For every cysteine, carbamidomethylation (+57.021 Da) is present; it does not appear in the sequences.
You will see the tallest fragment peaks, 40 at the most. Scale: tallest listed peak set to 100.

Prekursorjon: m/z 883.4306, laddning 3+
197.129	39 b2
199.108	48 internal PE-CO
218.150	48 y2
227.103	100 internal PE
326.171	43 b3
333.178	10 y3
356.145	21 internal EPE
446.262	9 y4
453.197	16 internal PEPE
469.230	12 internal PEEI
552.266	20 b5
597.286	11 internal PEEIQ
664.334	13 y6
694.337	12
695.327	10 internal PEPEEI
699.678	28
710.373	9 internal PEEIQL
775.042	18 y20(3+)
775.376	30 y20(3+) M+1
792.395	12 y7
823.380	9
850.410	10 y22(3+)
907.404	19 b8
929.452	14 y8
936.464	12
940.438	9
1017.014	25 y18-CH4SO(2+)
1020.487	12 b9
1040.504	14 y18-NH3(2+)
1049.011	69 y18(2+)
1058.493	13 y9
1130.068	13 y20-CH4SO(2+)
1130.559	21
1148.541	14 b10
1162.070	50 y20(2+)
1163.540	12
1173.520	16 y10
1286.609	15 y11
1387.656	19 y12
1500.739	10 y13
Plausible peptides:
- VPEPEPEEIQLTLDEHQAM(+15.99)LDAK, high
Elemental formula: C114H182N28O42S
Theoretical neutral mass: 2647.2687 Da
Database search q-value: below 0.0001

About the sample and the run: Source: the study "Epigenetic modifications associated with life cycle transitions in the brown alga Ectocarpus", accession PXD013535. Taxonomy: Ectocarpus siliculosus. Recorded for this sample: strain: Ec32; material: histones from isolated nuclei; extract: acid-extracted histones, SDS-PAGE gel band, protease digest. Proteolysis: trypsin. Recorded with HCD fragmentation (instrument: Q Exactive HF-X).